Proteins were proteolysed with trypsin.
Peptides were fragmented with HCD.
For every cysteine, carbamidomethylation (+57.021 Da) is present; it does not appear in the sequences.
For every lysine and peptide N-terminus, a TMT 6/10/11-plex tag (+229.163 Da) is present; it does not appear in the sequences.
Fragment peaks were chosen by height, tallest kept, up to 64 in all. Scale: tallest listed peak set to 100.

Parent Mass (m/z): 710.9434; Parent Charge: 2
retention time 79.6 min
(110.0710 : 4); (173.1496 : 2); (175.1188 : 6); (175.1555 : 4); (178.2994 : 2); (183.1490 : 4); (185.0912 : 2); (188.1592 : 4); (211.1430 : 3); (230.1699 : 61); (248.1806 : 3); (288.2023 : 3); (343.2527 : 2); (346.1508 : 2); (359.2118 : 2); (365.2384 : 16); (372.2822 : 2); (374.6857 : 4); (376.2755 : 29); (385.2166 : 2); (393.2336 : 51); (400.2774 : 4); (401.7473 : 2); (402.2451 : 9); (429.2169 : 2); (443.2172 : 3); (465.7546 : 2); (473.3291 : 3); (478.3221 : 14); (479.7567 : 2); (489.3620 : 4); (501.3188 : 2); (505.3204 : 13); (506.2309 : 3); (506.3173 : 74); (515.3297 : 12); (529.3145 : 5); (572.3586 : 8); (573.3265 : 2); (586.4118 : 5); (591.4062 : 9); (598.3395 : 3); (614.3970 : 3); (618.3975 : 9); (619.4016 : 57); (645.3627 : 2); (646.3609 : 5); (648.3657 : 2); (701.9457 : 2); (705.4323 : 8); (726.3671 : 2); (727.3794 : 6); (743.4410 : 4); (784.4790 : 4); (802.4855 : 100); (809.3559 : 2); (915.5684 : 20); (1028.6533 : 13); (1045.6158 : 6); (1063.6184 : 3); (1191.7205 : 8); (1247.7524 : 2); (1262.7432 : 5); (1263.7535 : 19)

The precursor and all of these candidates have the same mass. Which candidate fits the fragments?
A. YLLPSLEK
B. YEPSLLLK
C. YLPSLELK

A, which is YLLPSLEK. Matches (b and y ions) = 12 for A, 5 for B and 8 for C.

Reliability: 0.99
Labelled peaks: {"183.1490": "LP-CO internal", "185.0912": "PS internal", "211.1430": "LP internal", "230.1699": "whole tag", "365.2384": "a1", "376.2755": "y1", "393.2336": "b1", "401.7473": "y5 2+", "478.3221": "a2", "505.3204": "y2", "506.3173": "b2", "591.4062": "a3", "618.3975": "y3", "619.4016": "b3", "701.9457": "p-H2O 2+", "705.4323": "y4", "784.4790": "y5-H2O", "802.4855": "y5", "915.5684": "y6", "1028.6533": "y7", "1045.6158": "b7"}